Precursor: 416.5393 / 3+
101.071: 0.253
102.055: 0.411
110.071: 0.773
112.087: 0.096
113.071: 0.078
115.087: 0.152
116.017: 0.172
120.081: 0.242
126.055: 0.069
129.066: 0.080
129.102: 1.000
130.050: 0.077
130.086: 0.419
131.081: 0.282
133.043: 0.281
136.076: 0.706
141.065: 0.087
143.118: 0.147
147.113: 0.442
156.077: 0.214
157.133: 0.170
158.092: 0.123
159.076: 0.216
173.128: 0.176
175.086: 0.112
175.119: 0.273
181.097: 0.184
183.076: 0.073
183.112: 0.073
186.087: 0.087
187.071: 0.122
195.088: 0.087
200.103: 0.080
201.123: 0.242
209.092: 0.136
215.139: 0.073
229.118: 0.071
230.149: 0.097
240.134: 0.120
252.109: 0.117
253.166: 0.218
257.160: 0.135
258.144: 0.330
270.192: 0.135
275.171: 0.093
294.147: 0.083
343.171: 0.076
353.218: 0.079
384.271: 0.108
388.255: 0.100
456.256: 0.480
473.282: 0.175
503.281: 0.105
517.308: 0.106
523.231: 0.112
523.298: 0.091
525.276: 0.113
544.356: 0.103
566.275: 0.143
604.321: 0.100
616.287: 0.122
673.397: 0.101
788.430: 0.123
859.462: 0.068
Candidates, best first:
* LRADC[+57.0215]EDLQK: very high
Molecular formula: C50H86N16O19S; Bond coverage: 7 of 9; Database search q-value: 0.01; Protein: von Willebrand factor (VWF, A0A9L0R734); Protein positions: 670-679; Taxon: Equus caballus; Observed mass: 1246.596 Da
Peak labels: 129.102 y1-H2O | 456.256 b4 | 147.113 y1 | 130.086 y1-NH3 | 102.055 immonium E | 258.144 y2-NH3 | 133.043 immonium C(cam) | 101.071 immonium Q | 253.166 b2-NH3 | 270.192 b2 | 257.160 y2-H2O | 616.287 b5 | 503.281 y4 | 388.255 y3 | 112.087 immonium R-NH3 | 275.171 y2 | 343.171 int RAD
Another precursor seems to contribute: ISANADELRQK (3+, m/z 415.56): 201.123 b2 | 544.356 y4 | 673.397 y5 | 788.430 y6 | 859.462 y7

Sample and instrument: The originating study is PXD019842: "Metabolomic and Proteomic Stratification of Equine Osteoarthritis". Taxon: Equus caballus. Sample conditions: material: synovial fluid; extract: ProteoMiner depleted. Cleavage enzyme: trypsin. Acquisition was done on Q Exactive.